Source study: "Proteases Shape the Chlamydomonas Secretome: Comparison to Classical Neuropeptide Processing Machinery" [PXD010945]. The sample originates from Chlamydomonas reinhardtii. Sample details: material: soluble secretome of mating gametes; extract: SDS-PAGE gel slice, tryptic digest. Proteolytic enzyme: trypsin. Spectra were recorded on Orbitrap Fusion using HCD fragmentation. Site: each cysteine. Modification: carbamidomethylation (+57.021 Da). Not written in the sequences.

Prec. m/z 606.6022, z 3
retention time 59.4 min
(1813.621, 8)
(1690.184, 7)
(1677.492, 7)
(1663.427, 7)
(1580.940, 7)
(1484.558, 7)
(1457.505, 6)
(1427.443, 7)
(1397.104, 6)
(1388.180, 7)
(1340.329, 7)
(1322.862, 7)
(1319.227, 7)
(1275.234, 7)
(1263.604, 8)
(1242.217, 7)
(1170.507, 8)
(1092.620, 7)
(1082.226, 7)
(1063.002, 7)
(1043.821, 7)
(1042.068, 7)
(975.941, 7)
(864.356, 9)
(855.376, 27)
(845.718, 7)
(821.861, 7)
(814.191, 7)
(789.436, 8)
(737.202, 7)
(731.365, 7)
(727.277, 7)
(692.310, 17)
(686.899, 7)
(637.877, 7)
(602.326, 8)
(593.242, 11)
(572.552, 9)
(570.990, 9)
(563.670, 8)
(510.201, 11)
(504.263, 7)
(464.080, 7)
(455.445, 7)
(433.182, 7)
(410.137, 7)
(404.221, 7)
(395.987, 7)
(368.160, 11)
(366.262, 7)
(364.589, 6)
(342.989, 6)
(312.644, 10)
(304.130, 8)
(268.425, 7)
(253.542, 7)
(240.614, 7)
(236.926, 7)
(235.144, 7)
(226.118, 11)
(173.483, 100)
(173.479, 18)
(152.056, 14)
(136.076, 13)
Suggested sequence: FM[Oxidation]TNPQEVYVDDESK (confidence 0.90)
Modified residues: oxidation on M2
Chemical formula: C78H116N18O30S
Error: +1.2 ppm
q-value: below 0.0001
Protein match: RNA helicase (CHLRE_17g719000v5, A8JIJ1)
Protein positions: 237-251
Precursor neutral mass: 1816.785 Da
Assignments: 855.376 y7+; 692.310 y6+; 136.076 immonium Y; 593.242 y5+; 368.160 a3+; 510.201 b4+; 864.356 b7+